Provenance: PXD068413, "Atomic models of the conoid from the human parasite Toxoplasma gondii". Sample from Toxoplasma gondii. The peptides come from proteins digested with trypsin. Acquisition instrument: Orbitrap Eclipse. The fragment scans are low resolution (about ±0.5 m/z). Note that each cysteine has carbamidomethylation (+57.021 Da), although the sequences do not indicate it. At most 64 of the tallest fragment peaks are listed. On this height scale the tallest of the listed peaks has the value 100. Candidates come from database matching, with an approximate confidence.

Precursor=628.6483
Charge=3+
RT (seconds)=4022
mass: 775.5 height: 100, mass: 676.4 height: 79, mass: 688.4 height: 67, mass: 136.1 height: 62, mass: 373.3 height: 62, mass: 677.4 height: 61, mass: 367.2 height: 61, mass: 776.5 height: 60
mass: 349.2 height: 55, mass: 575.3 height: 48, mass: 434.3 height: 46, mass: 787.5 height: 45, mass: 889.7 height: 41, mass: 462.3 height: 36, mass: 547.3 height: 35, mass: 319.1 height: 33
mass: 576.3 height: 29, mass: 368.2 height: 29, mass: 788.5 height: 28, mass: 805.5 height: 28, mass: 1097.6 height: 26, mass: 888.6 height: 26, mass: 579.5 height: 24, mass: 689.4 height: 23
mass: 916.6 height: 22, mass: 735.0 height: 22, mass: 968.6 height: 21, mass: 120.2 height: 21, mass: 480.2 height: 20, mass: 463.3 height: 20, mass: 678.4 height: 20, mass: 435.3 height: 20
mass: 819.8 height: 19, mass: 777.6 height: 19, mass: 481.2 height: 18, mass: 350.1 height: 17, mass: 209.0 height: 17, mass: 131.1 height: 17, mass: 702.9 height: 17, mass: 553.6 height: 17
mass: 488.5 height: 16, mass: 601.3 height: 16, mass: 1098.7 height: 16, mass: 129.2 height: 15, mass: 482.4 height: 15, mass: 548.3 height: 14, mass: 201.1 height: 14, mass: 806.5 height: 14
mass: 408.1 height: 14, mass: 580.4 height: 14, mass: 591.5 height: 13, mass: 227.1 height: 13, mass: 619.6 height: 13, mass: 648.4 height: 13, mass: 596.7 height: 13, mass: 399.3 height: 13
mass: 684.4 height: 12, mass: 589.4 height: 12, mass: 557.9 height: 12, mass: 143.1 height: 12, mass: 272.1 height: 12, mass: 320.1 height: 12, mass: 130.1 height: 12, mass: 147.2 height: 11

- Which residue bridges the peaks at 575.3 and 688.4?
  The step is 113.1; leucine or isoleucine (L/I) has residue mass 113.1 and matches it.

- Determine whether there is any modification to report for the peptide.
  No, there is none to report.

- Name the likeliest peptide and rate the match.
  FKEISEAYEVLSDPEK [near certain, 99%]

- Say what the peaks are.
  imm. F = 120.2, imm. Y = 136.1, y1 = 147.2, y3 = 373.3, y5 = 575.3, y6 = 688.4, y6 isotope = 689.4, y7 = 787.5, y7 isotope = 788.5, y8 = 916.6, b8 = 968.6, b9 = 1097.6, b9 isotope = 1098.7

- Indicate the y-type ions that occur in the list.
  y1, y3, y5, y6, y7 and y8.

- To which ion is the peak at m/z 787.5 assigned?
  m/z: 787.5 | Ion: y7 | Description: the last 7 residues (VLSDPEK), charge 1+